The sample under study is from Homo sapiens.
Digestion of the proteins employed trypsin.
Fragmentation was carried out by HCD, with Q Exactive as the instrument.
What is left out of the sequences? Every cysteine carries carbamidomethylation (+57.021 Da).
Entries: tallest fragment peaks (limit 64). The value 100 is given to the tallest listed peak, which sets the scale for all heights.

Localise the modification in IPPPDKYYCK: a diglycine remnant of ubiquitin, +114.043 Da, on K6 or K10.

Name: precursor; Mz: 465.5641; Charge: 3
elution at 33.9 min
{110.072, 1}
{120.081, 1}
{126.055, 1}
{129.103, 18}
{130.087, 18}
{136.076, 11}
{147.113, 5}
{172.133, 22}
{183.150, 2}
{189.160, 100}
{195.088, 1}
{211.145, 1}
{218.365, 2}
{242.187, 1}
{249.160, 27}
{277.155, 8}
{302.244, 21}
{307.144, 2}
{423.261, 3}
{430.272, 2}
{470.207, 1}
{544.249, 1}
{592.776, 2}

Result: site K6, IPPPDK(gg)YYCK. K6, not K10, is consistent with y1 at 147.113, y2 at 307.144 and y3 at 470.207.

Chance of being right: 99%
Peak labels: y1-H2O (129.103), y1-NH3 (130.087), immonium Y (136.076), y1 (147.113), a2 (183.150), b2 (211.145), y2 (307.144), y3 (470.207), y7(2+) (544.249), y8(2+) (592.776)